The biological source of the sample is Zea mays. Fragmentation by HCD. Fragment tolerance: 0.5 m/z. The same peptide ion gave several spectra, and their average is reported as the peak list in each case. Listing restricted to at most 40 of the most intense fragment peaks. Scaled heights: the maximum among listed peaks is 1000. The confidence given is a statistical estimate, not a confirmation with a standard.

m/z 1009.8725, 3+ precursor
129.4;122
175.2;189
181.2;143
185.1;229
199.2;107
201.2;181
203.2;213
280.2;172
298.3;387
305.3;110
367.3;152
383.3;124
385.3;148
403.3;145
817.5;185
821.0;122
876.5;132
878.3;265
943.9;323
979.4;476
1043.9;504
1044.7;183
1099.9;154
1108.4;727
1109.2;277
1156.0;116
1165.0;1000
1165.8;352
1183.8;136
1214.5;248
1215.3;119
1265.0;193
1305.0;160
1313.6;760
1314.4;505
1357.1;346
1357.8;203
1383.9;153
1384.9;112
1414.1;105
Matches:
1. TTISPTVLEEAMNGTVTVRPLPVGTSATGK (near certain)
Modifications: none
Molecular formula: C130H223N35O45S
Calculated mass: 3026.5958 Da
Matched intensity: 68%
Bonds covered: 16 of 29
Order not shown by the fragments: G14-V16, T17-V18, R19-L21, P22-A27, T28-K30
Ion assignments: 175.2 [a2], 185.1 [b2-H2O], 203.2 [b2], 298.3 [b3-H2O], 305.3 [y3], 385.3 [b4-H2O], 403.3 [b4], 817.5 [y9], 821.0 [y17++], 878.3 [y18++], 943.9 [y19++], 979.4 [y20++], 1043.9 [y21++], 1108.4 [y22++], 1165.0 [y23++], 1183.8 [y12], 1214.5 [y24++], 1265.0 [y25++], 1313.6 [y26++], 1357.1 [y27++], 1383.9 [y14], 1384.9 [y14 iso1]